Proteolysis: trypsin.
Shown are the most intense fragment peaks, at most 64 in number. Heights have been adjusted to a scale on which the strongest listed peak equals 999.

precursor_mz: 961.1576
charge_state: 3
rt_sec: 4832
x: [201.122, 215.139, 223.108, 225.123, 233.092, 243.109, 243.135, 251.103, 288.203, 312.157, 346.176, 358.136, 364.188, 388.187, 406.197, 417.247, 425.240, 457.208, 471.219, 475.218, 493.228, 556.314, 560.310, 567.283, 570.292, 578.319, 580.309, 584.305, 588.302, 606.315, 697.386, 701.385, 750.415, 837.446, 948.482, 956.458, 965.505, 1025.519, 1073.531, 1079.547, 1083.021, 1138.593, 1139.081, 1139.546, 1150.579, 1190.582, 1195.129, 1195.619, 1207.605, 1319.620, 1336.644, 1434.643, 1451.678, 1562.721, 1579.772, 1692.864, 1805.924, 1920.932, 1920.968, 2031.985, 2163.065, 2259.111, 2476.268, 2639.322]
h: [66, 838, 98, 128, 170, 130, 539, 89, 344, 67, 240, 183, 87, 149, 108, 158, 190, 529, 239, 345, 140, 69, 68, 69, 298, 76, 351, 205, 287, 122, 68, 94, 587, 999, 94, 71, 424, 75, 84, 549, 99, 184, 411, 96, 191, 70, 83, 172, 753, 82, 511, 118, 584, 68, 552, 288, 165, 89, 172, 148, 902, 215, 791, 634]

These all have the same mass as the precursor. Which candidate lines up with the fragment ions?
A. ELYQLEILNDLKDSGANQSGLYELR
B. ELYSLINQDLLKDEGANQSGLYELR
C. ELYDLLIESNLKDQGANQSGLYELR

Best fit: B
Ion matches (b and y): 13 for A, 23 for B and 15 for C.

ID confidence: very high
Annotation:
m/z 201.122: internal SL
m/z 215.139: a(2)
m/z 223.108: internal YS-CO
m/z 225.123: b(2)-H2O
m/z 233.092: internal YS-H2O
m/z 243.109: internal NQ
m/z 243.135: b(2)
m/z 251.103: internal YS
m/z 288.203: y(2)
m/z 346.176: internal LYS-H2O
m/z 358.136: internal NQD
m/z 364.188: internal LYS
m/z 388.187: b(3)-H2O
m/z 406.197: b(3)
m/z 417.247: y(3)
m/z 471.219: internal INQD
m/z 475.218: b(4)-H2O
m/z 493.228: b(4)
m/z 567.283: y(10)-NH3 2+
m/z 578.319: a(5)
m/z 580.309: y(4)
m/z 588.302: b(5)-H2O
m/z 606.315: b(5)
m/z 701.385: b(6)-H2O
m/z 750.415: y(6)
m/z 837.446: y(7)
m/z 948.482: y(8)-NH3
m/z 965.505: y(8)
m/z 1073.531: y(19)-NH3 2+
m/z 1079.547: y(9)
m/z 1150.579: y(10)
m/z 1190.582: y(11)-NH3
m/z 1195.129: y(21) 2+
m/z 1207.605: y(11)
m/z 1319.620: y(12)-NH3
m/z 1336.644: y(12)
m/z 1434.643: y(13)-NH3
m/z 1451.678: y(13)
m/z 1579.772: y(14)
m/z 1692.864: y(15)
m/z 1805.924: y(16)
m/z 1920.968: y(17)
m/z 2031.985: y(18)-NH3
m/z 2163.065: y(19)
m/z 2259.111: y(20)-NH3
m/z 2476.268: y(22)
m/z 2639.322: y(23)